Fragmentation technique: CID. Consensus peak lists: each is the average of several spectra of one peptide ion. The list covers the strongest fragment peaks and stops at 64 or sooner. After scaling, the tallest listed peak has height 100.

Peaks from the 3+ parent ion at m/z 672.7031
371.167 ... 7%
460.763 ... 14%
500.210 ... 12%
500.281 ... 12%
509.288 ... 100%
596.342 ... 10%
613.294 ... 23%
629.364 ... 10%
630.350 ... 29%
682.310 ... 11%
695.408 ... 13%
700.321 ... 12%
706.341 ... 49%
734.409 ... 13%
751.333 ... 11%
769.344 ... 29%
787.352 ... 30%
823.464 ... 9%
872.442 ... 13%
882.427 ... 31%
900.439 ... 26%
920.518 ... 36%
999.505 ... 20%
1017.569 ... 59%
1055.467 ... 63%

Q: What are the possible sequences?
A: PLC(+57.02)ELSSLVPPQVLAQHK
Chance of being right: 0.99

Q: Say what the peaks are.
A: 596.342 [y_5] | 695.408 [y_6] | 823.464 [y_7] | 920.518 [y_8] | 460.763 [y_8^2] | 1017.569 [y_9] | 509.288 [y_9^2] | 371.167 [b_3] | 500.210 [b_4] | 613.294 [b_5] | 700.321 [b_6] | 787.352 [b_7] | 900.439 [b_8] | 999.505 [b_9] | 682.310 [b_6-H2O] | 769.344 [b_7-H2O] | 882.427 [b_8-H2O] | 872.442 [a_8]